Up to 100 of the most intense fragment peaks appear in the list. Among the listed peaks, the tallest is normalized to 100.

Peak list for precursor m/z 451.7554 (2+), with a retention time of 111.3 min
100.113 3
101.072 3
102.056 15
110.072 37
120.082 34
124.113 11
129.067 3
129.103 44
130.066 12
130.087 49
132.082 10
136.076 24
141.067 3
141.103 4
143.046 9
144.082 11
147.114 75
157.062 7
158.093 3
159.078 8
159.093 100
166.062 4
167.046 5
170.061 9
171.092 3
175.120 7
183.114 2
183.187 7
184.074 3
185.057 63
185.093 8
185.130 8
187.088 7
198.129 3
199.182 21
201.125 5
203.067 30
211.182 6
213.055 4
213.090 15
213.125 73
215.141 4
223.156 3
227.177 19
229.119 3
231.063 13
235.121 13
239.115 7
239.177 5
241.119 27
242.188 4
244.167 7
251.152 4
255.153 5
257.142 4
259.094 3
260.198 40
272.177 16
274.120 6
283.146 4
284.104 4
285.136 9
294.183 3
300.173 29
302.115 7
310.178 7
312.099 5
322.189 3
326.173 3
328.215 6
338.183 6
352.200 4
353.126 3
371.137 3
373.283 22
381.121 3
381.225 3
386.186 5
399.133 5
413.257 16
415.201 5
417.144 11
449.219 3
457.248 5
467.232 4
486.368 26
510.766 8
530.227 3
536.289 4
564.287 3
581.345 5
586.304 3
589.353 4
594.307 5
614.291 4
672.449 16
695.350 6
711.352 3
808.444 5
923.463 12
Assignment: DDWLLIK
Certainty: 0.99
PTMs: none | Calculated monoisotopic mass: 901.4909 Da | Error: +5.9 ppm | Matched intensity: 38% | Bonds covered: 5 of 6 | Species: Candida albicans
Labelled peaks:
ion	m/z
y1	147.114
y2	260.198
y3	373.283
y4	486.368
y5	672.449
b2	231.063
b3	417.144
b4	530.227
y1-H2O	129.103
y1-NH3	130.087
y2-H2O	242.188
y5-NH3^2	328.215
b3-H2O	399.133
a2	203.067
WLL internal	413.257
DWL internal	415.201
Imm-W	159.093

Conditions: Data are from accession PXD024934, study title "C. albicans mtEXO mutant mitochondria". Taxonomy: Candida albicans. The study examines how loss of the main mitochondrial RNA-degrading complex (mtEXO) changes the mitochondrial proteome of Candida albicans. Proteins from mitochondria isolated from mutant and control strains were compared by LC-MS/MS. Proteins were digested with trypsin. Which instrument and fragmentation? LTQ Orbitrap Elite and HCD.